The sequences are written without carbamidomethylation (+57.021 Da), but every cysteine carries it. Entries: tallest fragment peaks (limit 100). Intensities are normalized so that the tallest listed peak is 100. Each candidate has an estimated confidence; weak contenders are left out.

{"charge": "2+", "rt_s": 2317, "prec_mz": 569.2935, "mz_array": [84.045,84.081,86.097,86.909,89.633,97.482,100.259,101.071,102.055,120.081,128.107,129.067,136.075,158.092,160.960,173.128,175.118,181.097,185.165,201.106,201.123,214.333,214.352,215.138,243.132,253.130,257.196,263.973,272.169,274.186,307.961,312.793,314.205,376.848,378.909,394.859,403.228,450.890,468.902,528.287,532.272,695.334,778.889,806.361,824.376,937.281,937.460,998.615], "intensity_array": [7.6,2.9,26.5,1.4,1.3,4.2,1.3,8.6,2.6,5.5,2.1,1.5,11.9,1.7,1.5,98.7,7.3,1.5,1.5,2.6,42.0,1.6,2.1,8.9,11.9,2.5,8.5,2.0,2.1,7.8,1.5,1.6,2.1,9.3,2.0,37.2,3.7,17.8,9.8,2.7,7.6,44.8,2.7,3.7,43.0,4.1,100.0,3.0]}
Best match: TVIEYEEVR
Match confidence: weak
Lower-ranked matches: TVLEYEEVR - weak
Observed mass: 1136.572 Da
Marked peaks under the best match:
937.460 y7
173.128 a2
695.334 y5
824.376 y6
201.123 b2
86.097 L/I immonium
243.132 int(IE)
136.075 Y immonium
215.138 int(IE-28)
274.186 y2
532.272 y4
84.045 E-18 immonium
175.118 y1
403.228 y3
806.361 y6-18
102.055 E immonium
314.205 b3
158.092 y1-17

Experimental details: The sample comes from Paramecium tetraurelia. Proteolysis: trypsin. The data come from timsTOF Pro 2.